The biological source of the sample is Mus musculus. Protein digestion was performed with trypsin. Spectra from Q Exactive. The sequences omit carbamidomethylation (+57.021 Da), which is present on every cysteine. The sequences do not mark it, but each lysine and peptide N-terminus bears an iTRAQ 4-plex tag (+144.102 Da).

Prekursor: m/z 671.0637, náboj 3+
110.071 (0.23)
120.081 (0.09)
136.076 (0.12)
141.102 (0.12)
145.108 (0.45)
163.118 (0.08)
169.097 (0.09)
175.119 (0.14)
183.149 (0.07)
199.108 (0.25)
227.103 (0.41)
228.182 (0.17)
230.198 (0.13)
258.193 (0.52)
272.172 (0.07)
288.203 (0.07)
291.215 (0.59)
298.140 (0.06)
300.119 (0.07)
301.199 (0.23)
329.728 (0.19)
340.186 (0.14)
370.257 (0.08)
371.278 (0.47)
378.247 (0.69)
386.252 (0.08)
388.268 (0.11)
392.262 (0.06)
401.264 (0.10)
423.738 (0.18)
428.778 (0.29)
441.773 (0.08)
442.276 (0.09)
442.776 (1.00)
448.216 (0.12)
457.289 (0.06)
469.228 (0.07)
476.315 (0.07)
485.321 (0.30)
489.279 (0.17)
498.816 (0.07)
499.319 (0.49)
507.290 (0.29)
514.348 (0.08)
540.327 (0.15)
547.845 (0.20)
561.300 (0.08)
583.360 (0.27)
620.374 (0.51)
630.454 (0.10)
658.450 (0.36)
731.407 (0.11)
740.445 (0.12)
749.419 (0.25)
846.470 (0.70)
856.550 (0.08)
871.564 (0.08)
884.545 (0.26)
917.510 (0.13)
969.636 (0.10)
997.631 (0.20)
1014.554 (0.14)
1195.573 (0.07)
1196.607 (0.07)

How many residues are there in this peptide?
The peptide is 14 residues long.

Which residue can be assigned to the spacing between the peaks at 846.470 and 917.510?
With a residue mass of 71.037, alanine (A) matches the gap of 71.040.

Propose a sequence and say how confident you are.
IQKPELPAPELESK - 99%

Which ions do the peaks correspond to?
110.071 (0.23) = none
120.081 (0.09) = none
136.076 (0.12) = none
141.102 (0.12) = internal PA-CO
145.108 (0.45) = whole tag
163.118 (0.08) = none
169.097 (0.09) = internal PA
175.119 (0.14) = none
183.149 (0.07) = none
199.108 (0.25) = internal PE-CO
227.103 (0.41) = internal PE
228.182 (0.17) = none
230.198 (0.13) = a1
258.193 (0.52) = b1
272.172 (0.07) = none
288.203 (0.07) = none
291.215 (0.59) = y1
298.140 (0.06) = internal APE
300.119 (0.07) = none
301.199 (0.23) = none
329.728 (0.19) = b3^2
340.186 (0.14) = internal PEL
370.257 (0.08) = internal KP
371.278 (0.47) = none
378.247 (0.69) = y2
386.252 (0.08) = b2
388.268 (0.11) = none
392.262 (0.06) = none
401.264 (0.10) = internal QK
423.738 (0.18) = y6^2
428.778 (0.29) = none
441.773 (0.08) = none
442.276 (0.09) = none
442.776 (1.00) = b5^2
448.216 (0.12) = none
457.289 (0.06) = none
469.228 (0.07) = internal PELE
476.315 (0.07) = none
485.321 (0.30) = none
489.279 (0.17) = y3-H2O
498.816 (0.07) = none
499.319 (0.49) = b6^2
507.290 (0.29) = y3
514.348 (0.08) = none
540.327 (0.15) = none
547.845 (0.20) = b7^2
561.300 (0.08) = none
583.360 (0.27) = b8^2
620.374 (0.51) = y4
630.454 (0.10) = a3
658.450 (0.36) = b3
731.407 (0.11) = y5-H2O
740.445 (0.12) = none
749.419 (0.25) = y5
846.470 (0.70) = y6
856.550 (0.08) = a5
871.564 (0.08) = none
884.545 (0.26) = b5
917.510 (0.13) = y7
969.636 (0.10) = a6
997.631 (0.20) = b6
1014.554 (0.14) = y8
1195.573 (0.07) = none
1196.607 (0.07) = none